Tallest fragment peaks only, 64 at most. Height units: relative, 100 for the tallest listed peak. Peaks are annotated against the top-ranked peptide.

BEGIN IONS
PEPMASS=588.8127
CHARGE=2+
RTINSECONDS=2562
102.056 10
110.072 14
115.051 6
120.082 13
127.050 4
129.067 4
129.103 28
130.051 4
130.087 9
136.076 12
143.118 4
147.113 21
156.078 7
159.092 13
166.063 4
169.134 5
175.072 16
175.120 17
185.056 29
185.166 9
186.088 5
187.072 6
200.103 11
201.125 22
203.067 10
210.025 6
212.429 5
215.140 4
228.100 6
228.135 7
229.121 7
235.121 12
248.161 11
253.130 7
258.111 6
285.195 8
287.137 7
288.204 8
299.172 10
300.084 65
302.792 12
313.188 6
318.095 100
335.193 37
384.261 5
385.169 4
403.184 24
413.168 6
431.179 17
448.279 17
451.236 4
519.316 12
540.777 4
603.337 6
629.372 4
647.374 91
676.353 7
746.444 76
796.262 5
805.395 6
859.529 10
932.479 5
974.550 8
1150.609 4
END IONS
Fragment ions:
ion	m/z
int GA	129.067
y1-H2O	129.103
y1-NH3	130.087
y1	147.113
a2	175.072
b2-H2O	185.056
int GAA	200.103
int IS	201.125
b2	203.067
int VGA	228.135
int DI	229.121
y2	248.161
int VGAA	299.172
b3-H2O	300.084
int GAAI	313.188
b3	318.095
y3	335.193
a4	403.184
b4-H2O	413.168
b4	431.179
y4	448.279
y5	519.316
y7	647.374
y8	746.444
y9	859.529
y10	974.550
Proposed peptide: DSDIVGAAISTK [99%]
Modified residues: none
Formula: C49H85N13O20
Precursor mass error: +6.3 ppm
Explained intensity: 71%
Observed mass: 1175.611 Da
Stretches of unproven order: D1-S2, G6-A7

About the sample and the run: Species listed for the study: Mus musculus and Rattus norvegicus. Digestion protease: trypsin. Dissociation method: HCD.